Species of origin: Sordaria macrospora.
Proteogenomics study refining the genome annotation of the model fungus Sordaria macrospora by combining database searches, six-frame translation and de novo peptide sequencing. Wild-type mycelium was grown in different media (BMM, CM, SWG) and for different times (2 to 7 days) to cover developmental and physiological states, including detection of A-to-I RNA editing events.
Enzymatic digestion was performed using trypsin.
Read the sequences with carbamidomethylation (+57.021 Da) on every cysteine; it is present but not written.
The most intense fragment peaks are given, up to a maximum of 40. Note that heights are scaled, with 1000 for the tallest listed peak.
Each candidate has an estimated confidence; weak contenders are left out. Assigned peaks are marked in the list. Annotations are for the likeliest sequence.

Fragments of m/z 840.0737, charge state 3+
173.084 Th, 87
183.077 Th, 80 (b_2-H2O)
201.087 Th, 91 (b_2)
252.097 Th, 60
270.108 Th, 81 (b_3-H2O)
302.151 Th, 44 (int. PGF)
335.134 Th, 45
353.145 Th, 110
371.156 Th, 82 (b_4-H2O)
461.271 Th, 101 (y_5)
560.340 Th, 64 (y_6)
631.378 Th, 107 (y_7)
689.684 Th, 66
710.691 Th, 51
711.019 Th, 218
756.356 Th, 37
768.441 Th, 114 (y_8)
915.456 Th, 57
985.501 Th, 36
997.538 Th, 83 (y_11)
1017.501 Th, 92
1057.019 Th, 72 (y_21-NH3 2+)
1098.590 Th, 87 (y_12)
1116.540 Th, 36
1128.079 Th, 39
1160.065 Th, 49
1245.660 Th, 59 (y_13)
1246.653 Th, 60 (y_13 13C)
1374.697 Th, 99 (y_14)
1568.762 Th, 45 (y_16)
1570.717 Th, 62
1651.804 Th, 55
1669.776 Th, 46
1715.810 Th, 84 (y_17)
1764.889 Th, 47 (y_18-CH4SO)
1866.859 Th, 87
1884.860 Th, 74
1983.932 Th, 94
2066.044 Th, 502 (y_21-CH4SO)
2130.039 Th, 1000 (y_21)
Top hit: EASTPGFIM[Oxidation]GHEFTGTAHAVGSAVK
Conf.: very high, 99%
Elemental formula: C110H168N30O36S
Share of listed intensity explained: 67%
Backbone bonds with an ion: 12 of 24
Protein match: S-(Hydroxymethyl)glutathione dehydrogenase (SMACR_00118, A0A8S8ZQR7)
Position in protein: 65-89
Species: Sordaria macrospora
Order not shown by the fragments: E1-A2, S3-T4, P5-I8, G10-H11, G15-A17, G21-K25